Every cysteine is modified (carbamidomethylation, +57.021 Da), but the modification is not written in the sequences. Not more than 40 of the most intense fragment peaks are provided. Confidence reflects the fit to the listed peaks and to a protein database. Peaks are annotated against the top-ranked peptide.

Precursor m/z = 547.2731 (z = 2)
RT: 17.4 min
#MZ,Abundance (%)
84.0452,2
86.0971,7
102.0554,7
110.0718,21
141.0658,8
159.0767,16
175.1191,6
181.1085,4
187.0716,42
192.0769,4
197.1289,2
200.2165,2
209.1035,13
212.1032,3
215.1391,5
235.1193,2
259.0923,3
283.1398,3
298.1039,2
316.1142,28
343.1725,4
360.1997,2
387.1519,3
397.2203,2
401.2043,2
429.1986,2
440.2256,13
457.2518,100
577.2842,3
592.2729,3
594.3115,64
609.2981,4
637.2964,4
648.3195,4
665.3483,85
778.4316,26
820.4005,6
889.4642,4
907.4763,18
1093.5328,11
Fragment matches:
175.12 → y1
360.20 → y3
457.25 → y4
594.31 → y5
665.35 → y6
778.43 → y7
907.48 → y8
187.07 → b2
316.11 → b3
429.20 → b4
637.30 → b6
343.17 → y3-NH3
440.23 → y4-NH3
577.28 → y5-NH3
648.32 → y6-NH3
889.46 → y8-H2O
298.10 → b3-H2O
159.08 → a2
401.20 → a4
609.30 → a6
1093.53 → parent
181.11 → int. AH-CO
209.10 → int. AH
212.10 → int. PN
235.12 → int. HP
259.09 → int. EE
283.14 → int. PNA
84.05 → imm. E-H2O
86.10 → imm. L/I
102.06 → imm. E
110.07 → imm. H
Best candidate: GEEIAHPNAR - 99%
Elemental formula: C45H72N16O16 | Error: +0.4 ppm | Intensity explained: 94% | Cleavages seen: 7 of 9 | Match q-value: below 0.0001 | Protein match: Phosphoenolpyruvate carboxykinase [GTP] (pckG, A0A0B7H049) | Order not shown by the fragments: G1-E2, N8-A9

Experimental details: Conditions of this sample: organism: Treponema phagedenis; material: cell pellet. Digested with trypsin. Instrument: Q Exactive.